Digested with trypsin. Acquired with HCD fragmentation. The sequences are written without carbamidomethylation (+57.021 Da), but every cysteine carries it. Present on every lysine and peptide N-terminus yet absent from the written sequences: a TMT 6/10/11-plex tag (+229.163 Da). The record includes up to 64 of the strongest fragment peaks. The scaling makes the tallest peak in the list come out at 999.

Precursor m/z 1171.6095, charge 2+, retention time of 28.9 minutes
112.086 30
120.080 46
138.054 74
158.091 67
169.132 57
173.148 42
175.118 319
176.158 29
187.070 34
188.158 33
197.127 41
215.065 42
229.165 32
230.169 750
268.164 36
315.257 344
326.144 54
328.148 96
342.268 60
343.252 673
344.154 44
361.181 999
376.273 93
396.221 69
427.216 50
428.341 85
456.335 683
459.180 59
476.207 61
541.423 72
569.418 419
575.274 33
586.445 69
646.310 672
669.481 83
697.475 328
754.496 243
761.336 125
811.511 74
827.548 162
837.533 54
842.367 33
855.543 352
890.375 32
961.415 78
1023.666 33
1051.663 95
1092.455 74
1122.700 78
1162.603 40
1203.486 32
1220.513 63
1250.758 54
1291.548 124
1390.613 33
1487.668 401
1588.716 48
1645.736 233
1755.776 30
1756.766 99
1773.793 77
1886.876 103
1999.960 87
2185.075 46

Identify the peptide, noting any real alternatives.
  ILLQGTPVAQMAEDAVDGER (prob. 99%)

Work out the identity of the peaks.
112.09 imm R-NH3, 158.09 y1-NH3, 169.13 internal PV-CO, 175.12 y1, 187.07 internal DA, 197.13 internal PV, 230.17 intact tag, 268.16 internal PVA, 315.26 a1, 343.25 b1, 344.15 y3-NH3, 361.18 y3, 396.22 internal PVAQ, 428.34 a2, 456.34 b2, 459.18 y4-NH3, 476.21 y4, 541.42 a3, 569.42 b3, 575.27 y5, 646.31 y6, 669.48 a4, 697.48 b4, 754.50 b5, 761.34 y7, 827.55 a6, 837.53 b6-H2O, 855.54 b6, 890.38 y8, 961.42 y9, 1023.67 a8, 1051.66 b8, 1092.46 y10, 1122.70 b9, 1162.60 precursor-H2O 2+, 1203.49 y11-NH3, 1220.51 y11, 1250.76 b10, 1291.55 y12, 1390.61 y13, 1487.67 y14, 1588.72 y15, 1645.74 y16, 1755.78 y17-H2O, 1756.77 y17-NH3, 1773.79 y17, 1886.88 y18, 1999.96 y19